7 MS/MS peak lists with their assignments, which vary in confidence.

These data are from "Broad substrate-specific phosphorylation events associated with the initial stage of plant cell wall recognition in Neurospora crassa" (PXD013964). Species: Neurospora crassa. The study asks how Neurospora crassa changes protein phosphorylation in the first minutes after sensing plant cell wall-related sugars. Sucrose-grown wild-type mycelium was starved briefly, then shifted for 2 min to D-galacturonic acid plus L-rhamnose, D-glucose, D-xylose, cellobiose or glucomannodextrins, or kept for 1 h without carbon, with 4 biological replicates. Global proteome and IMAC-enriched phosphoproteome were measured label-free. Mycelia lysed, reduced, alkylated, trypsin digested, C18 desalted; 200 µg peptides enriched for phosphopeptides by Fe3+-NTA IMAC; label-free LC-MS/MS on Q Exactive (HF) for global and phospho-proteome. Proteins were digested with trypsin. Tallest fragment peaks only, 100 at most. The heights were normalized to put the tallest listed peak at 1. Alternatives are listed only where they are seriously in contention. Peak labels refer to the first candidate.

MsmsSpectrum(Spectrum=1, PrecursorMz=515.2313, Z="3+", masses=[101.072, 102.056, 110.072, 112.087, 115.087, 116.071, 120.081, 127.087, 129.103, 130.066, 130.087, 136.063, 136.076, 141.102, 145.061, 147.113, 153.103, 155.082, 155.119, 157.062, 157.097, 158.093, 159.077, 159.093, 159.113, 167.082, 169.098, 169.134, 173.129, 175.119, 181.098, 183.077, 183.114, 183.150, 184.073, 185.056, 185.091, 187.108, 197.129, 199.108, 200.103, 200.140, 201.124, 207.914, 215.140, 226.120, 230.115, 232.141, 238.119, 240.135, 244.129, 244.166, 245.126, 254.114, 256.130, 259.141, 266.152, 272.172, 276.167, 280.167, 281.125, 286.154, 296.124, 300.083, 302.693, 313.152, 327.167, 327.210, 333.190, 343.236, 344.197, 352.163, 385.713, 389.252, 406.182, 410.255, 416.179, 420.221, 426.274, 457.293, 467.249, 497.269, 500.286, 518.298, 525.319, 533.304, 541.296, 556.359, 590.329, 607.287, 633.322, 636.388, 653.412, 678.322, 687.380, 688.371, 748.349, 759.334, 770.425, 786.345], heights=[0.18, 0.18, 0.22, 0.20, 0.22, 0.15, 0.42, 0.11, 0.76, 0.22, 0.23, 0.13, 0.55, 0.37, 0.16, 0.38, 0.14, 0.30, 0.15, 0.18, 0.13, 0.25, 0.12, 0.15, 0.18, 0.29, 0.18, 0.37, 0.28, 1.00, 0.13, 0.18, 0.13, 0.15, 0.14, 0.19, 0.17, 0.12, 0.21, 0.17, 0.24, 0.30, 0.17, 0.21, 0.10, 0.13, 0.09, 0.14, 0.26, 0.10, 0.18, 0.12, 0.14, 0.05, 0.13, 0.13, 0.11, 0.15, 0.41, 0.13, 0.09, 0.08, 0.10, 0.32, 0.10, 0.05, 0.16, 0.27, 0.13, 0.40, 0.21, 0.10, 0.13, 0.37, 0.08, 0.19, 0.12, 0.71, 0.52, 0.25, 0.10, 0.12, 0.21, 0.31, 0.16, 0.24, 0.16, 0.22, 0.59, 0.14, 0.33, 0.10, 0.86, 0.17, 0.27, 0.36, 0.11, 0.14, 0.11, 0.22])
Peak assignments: 175.119: y1 +R | 333.190: y3 +AS | 420.221: y4 +S | 533.304: y5 +L | 590.329: y6 +G | 687.380: y7 +P | 344.197: y7^2+ | 244.129: b2 +KD | 416.179: b4 +DG | 158.093: y1-17 | 245.126: y2-17 | 770.425: y8-98 | 385.713: y8-98^2+ | 467.249: y9-98^2+ | 226.120: b2-18 | 759.334: b7-98 | 112.087: imm(R-17) | 136.076: imm(Y)
Possible peptides:
1. KDDGPYT(ph)PGLSASR (98%)

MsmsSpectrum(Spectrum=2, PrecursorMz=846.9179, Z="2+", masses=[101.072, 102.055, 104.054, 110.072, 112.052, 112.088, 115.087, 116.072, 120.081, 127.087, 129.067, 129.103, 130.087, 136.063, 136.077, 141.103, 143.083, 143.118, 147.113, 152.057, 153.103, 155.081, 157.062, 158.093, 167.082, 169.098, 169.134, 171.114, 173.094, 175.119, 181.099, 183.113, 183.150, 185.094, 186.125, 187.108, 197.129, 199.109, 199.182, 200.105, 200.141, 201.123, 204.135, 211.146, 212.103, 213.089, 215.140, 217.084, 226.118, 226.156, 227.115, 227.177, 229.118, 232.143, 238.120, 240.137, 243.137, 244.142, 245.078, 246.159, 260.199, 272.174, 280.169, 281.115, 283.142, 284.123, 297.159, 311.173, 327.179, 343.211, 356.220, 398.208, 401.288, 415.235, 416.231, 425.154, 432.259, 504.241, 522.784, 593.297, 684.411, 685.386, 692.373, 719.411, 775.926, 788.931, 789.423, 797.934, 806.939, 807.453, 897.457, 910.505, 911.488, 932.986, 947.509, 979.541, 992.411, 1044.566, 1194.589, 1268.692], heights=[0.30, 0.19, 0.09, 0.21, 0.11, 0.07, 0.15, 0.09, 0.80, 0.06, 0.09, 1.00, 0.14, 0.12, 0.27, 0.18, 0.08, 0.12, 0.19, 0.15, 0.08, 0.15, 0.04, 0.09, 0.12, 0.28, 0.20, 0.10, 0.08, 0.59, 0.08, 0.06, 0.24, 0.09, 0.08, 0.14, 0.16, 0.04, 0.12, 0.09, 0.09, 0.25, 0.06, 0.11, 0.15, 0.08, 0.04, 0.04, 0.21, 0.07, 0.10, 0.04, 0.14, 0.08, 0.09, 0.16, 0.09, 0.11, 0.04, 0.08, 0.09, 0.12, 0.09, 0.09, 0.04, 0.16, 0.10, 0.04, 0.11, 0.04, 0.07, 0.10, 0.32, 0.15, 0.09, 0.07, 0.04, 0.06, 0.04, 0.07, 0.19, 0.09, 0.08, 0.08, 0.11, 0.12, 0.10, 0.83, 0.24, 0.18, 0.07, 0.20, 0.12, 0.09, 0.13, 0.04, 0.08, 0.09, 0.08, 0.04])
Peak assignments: 175.119: y1 +R | 401.288: y3 +LL | 684.411: y6 +PAD | 910.505: y8 +PE | 1268.692: y12 | 244.142: b2 +SR | 425.154: b3 +T(ph) | 158.093: y1-17 | 227.115: b2-17 | 327.179: b3-98 | 992.411: b9-17 | 1194.589: b12-98 | 797.934: precursor-98^2+ | 102.055: imm(E) | 112.088: imm(R-17)
Possible peptides:
1. SRT(ph)TTGVPEPADLLR (80%)

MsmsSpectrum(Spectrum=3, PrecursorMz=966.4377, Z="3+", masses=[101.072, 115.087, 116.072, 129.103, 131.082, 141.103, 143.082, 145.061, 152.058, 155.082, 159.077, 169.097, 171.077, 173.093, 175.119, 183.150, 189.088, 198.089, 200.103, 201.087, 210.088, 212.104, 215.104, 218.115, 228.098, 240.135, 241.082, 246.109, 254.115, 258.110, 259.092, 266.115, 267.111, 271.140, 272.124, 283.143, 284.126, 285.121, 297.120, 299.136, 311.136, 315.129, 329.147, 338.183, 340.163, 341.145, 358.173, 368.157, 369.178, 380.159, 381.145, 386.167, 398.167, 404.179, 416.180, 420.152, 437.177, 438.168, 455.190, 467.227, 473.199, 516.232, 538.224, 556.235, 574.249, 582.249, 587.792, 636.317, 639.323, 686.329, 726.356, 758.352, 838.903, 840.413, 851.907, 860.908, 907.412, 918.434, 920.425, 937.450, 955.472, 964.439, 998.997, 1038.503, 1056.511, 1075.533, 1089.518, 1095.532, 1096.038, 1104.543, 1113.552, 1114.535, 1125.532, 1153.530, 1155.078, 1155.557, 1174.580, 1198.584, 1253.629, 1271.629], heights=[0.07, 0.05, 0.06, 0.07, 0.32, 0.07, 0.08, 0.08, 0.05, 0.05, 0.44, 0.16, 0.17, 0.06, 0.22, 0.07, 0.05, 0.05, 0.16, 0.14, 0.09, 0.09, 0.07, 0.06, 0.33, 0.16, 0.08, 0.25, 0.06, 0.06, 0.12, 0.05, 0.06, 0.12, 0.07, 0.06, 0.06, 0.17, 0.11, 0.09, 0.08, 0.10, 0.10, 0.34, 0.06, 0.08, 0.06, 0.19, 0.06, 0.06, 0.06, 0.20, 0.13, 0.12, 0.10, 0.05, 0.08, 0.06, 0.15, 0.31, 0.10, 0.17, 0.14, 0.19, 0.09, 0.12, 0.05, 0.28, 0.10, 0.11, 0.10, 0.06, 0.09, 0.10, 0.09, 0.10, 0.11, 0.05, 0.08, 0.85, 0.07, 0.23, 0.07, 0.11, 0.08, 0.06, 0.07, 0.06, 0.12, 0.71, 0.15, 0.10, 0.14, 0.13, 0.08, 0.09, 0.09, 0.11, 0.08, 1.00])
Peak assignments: 175.119: y1 +R | 338.183: y2 +Y | 467.227: y3 +E | 582.249: y4 +D | 907.412: y7 +PVE | 964.439: y8 +G | 1174.580: y10 +PL | 587.792: y10^2+ | 1271.629: y11 +P | 636.317: y11^2+ | 1153.530: y21^2+ | 159.077: b2 +SA | 246.109: b3 +S | 404.179: b5 +GT | 1253.629: y11-18 | 955.472: y18-98^2+ | 998.997: y19-98^2+ | 1104.543: y21-98^2+ | 1198.584: y23-98^2+ | 228.098: b3-18 | 285.121: b4-18 | 386.167: b5-18 | 473.199: b6-18 | 574.249: b7-18 | 131.082: a2 | 218.115: a3 | 141.103: PA-28 internal | 145.061: SG internal | 155.082: GP internal | 169.097: PA internal | 171.077: TS-18 internal | 189.088: TS internal | 212.104: PN internal | 299.136: PNS internal
Possible peptides:
1. SASGTSTPNSGSSRPAT(ph)PPLGPVEDEYR (35%)
2. SASGTSTPNSGSS(ph)RPATPPLGPVEDEYR (30%)
3. SASGTSTPNSGS(ph)SRPATPPLGPVEDEYR (25%)
4. SASGTSTPNS(ph)GSSRPATPPLGPVEDEYR (5%)
Positional isomers that this scan does not fully resolve.

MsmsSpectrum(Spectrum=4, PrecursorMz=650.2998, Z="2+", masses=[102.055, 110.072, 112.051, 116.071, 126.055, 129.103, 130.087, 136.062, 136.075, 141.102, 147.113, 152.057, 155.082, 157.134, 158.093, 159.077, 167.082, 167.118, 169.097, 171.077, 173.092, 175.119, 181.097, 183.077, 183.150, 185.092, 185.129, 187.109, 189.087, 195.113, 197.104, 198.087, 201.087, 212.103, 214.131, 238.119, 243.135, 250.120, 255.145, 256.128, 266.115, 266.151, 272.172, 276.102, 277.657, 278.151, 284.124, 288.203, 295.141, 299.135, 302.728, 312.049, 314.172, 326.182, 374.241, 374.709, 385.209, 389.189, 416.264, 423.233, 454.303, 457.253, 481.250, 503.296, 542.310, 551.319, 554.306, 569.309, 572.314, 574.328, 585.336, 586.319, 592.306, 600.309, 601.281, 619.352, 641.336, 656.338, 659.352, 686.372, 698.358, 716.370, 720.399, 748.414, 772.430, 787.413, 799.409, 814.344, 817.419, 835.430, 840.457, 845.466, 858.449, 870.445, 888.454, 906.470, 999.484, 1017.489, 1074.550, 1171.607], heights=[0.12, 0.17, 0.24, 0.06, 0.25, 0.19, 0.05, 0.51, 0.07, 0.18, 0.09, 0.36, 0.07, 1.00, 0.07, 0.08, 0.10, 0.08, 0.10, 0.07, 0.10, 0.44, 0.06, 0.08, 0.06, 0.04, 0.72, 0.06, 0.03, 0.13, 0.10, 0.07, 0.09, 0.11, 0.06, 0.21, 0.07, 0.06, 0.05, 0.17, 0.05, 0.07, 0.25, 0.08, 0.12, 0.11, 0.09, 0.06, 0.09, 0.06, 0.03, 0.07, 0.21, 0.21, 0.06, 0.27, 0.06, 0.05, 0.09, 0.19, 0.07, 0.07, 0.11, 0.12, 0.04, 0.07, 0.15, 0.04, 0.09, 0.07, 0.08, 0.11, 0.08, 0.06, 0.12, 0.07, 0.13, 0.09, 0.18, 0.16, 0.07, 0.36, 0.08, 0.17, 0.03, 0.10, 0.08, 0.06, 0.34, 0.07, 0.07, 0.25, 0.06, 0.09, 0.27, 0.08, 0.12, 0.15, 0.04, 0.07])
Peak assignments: 175.119: y1 +R | 288.203: y2 +I | 416.264: y4 +GA | 503.296: y5 +S | 814.344: y8 +GSS(ph) | 185.129: b2 +AL | 314.172: b3 +E | 385.209: b4 +A | 158.093: y1-17 | 572.314: y6-98 | 659.352: y7-98 | 716.370: y8-98 | 817.419: y9-98 | 888.454: y10-98 | 1017.489: y11-98 | 167.118: b2-18 | 157.134: a2 | 102.055: imm(E)
Possible peptides:
1. ALEATGSS(ph)SGAIR (75%)
2. ALEATGS(ph)SSGAIR (20%)
Positional isomers that this scan does not fully resolve.

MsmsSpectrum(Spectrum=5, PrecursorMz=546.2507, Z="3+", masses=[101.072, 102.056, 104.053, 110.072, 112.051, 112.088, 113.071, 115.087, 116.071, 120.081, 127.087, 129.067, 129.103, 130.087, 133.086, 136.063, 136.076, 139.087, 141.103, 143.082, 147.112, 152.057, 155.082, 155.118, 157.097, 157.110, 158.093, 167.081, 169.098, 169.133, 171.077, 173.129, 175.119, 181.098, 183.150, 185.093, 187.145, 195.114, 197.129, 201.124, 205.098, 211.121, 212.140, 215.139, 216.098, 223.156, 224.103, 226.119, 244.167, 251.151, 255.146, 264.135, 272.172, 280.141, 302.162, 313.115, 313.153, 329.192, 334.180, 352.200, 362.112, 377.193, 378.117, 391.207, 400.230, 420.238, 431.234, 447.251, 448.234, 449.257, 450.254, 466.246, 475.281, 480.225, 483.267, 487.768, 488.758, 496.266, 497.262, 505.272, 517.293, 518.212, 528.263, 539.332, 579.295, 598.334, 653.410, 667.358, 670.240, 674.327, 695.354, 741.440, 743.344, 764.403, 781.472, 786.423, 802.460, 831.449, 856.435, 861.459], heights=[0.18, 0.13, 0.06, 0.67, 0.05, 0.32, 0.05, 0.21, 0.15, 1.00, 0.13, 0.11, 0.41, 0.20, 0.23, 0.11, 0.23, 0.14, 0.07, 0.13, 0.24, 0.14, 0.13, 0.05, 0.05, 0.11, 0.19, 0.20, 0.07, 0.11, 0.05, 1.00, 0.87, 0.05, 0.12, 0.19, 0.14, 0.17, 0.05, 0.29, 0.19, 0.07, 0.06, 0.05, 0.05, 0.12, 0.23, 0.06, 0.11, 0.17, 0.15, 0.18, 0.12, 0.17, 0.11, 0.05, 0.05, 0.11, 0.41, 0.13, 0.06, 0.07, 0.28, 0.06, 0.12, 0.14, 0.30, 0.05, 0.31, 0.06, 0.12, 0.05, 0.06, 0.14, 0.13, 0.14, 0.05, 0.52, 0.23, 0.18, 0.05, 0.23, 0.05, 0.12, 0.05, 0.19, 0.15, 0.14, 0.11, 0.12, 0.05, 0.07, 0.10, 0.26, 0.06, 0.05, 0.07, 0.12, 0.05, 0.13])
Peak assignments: 175.119: y1 +R | 272.172: y2 +P | 329.192: y3 +G | 400.230: y4 +A | 598.334: y6 +PT | 480.225: y9^2+ +PPS(ph) | 201.124: b2 +SL | 157.110: y1-18 | 158.093: y1-17 | 255.146: y2-17 | 483.267: y5-18 | 667.358: y7-98 | 334.180: y7-98^2+ | 764.403: y8-98 | 861.459: y9-98 | 431.234: y9-98^2+ | 173.129: a2 | 216.098: GAS internal | 226.119: AGP internal | 362.112: PPS(ph) internal | 112.088: imm(R-17) | 120.081: imm(F)
Possible peptides:
1. SLFGASDPPS(ph)PTAGPR (95%)

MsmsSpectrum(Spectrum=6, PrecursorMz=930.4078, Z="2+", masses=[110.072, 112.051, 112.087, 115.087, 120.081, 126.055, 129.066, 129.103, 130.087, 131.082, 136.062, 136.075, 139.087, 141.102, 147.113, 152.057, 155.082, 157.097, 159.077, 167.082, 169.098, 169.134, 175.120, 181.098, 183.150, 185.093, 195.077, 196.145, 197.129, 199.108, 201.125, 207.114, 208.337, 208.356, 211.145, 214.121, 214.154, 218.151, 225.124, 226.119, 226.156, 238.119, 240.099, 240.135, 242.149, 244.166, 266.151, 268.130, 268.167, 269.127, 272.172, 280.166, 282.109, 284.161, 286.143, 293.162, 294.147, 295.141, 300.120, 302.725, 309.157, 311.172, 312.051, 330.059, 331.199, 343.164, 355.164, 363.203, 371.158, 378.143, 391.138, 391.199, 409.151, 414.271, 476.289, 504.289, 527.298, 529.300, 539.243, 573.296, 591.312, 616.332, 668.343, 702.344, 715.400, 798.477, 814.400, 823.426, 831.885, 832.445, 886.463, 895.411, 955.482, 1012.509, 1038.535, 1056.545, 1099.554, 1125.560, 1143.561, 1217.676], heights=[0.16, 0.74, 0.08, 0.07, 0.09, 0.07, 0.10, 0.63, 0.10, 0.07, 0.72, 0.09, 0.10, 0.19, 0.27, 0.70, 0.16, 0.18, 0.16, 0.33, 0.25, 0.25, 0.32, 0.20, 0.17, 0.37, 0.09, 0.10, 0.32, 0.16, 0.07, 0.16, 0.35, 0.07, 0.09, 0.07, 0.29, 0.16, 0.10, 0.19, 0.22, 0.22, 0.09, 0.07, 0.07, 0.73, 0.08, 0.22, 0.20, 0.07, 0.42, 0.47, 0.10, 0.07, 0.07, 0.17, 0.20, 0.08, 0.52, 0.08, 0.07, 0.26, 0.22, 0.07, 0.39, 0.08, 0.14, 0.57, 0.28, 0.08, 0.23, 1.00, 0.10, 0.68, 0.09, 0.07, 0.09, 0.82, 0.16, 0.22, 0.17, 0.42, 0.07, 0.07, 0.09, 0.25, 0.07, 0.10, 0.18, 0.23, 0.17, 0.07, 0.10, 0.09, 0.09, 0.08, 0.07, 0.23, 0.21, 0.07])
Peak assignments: 147.113: y1 +K | 244.166: y2 +P | 331.199: y3 +S | 529.300: y5 +PT | 616.332: y6 +S | 715.400: y7 +V | 886.463: y9 +GN | 242.149: b2 +QI | 409.151: b3 +S(ph) | 129.103: y1-18 | 130.087: y1-17 | 226.156: y2-18 | 955.482: y10-98 | 1056.545: y11-98 | 1143.561: y12-98 | 225.124: b2-17 | 311.172: b3-98 | 391.138: b3-18 | 214.154: a2 | 266.151: VSP-18 internal | 268.130: SPT-18 internal | 284.161: VSP internal | 286.143: SPT internal | 378.143: IS(ph)P internal
Possible peptides:
1. QIS(ph)PLSTS(ph)GNVSPTSPK (55%)
2. QIS(ph)PLST(ph)SGNVSPTSPK (20%)
3. QIS(ph)PLS(ph)TSGNVSPTSPK (15%)
Positional isomers that this scan does not fully resolve.

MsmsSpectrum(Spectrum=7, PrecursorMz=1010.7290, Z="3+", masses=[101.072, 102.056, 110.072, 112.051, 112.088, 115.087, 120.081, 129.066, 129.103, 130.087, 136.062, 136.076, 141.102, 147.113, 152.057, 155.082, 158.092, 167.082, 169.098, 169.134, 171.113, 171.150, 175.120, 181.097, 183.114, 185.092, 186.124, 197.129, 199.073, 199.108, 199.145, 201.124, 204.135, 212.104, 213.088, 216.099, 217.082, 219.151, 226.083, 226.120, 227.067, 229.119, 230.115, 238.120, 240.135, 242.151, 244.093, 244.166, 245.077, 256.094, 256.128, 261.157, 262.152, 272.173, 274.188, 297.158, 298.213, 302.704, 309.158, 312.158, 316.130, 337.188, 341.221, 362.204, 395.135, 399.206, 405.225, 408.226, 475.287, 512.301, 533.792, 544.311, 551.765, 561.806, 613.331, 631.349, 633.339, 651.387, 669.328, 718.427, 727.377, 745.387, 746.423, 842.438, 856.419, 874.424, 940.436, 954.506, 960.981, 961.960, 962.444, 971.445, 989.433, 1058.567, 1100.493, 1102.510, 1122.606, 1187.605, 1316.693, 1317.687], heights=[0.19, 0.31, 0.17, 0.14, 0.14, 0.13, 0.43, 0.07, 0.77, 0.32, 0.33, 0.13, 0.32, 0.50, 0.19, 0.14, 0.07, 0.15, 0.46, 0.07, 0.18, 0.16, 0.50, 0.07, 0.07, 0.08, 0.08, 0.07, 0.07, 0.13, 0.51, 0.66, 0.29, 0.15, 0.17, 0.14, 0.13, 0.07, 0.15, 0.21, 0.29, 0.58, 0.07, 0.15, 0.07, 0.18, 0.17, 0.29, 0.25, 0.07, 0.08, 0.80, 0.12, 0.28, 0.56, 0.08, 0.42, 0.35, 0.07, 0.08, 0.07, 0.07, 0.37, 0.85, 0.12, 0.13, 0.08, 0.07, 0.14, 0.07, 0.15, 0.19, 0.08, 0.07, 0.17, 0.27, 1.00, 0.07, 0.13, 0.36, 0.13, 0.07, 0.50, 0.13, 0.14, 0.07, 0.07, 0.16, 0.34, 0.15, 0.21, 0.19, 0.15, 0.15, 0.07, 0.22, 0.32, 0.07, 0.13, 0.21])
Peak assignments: 147.113: y1 +K | 204.135: y2 +G | 261.157: y3 +G | 362.204: y4 +T | 475.287: y5 +I | 229.119: b2 +VE | 633.339: b5 +TFR | 746.423: b6 +I | 1058.567: b9 +PTN | 1187.605: b10 +E | 129.103: y1-18 | 130.087: y1-17 | 186.124: y2-18 | 544.311: y6-98 | 631.349: y7-98 | 745.387: y8-98 | 874.424: y9-98 | 312.158: b3-18 | 201.124: a2 | 718.427: a6 | 216.099: TGG internal | 405.225: TFR internal | 102.056: imm(E) | 112.088: imm(R-17) | 120.081: imm(F)
Possible peptides:
1. VETFRIPTNEDS(ph)DDDEDENSS(ph)ITGGK (75%)
2. VETFRIPTNEDS(ph)DDDEDENS(ph)SITGGK (20%)
Positional isomers that this scan does not fully resolve.